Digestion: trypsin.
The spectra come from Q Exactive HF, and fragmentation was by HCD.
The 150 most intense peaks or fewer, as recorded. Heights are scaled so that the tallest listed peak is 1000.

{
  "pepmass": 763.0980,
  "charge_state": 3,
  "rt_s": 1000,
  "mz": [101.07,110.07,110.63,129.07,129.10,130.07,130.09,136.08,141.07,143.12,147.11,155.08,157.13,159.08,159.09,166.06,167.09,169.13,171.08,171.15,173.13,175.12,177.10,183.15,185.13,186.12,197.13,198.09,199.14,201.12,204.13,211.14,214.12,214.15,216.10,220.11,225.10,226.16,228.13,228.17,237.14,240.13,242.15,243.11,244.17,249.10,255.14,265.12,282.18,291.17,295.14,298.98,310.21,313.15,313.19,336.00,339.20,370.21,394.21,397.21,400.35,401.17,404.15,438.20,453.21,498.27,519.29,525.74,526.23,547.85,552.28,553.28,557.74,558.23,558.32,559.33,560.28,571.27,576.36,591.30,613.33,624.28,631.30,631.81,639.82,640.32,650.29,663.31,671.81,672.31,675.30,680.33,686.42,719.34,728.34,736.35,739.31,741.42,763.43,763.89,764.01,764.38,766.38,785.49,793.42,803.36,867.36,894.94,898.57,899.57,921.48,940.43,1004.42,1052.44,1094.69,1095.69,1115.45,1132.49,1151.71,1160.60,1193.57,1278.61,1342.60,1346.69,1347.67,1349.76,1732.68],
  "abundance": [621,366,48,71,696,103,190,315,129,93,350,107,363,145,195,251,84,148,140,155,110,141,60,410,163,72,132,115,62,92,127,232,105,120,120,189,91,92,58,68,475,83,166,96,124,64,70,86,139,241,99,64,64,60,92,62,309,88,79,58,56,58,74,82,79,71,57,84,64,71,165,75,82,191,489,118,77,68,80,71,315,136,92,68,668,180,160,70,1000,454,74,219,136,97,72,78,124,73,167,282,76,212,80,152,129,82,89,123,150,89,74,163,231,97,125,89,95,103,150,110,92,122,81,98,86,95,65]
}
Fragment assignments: 147.11 y1 | 558.32 y6 | 686.42 y7 | 785.49 y8 | 898.57 y9 | 1094.69 y11 | 547.85 y11^2 | 1151.71 y12 | 576.36 y12^2 | 237.14 b2 | 453.21 b4 | 552.28 b5 | 680.33 b6 | 793.42 b7 | 397.21 b7^2 | 921.48 b8 | 129.10 y1-18 | 130.09 y1-17 | 228.17 y2-18 | 663.31 b6-17 | 198.09 int(GAS-18) | 216.10 int(GAS) | 310.21 int(PVL) | 313.15 int(PGAS) | 498.27 int(QLQQ) | 101.07 Imm-Q | 110.07 Imm-H | 553.28 b5 M+1 | 559.33 y6 M+1 | 899.57 y9 M+1 | 1095.69 y11 M+1
Sequences that fit:
* VHSEVQLQQSGPVLVKPGASVK (almost certain, 99%)
Monoisotopic mass: 2286.2696 Da
Error: +1.1 ppm
Matched intensity: 30%
Cleavages seen: 13 of 21
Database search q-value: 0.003
Cleavage: one end was not made by the enzyme
Residues the ladder does not order: V1-H2, S3-E4, Q9-S10, P12-V13, P17-V21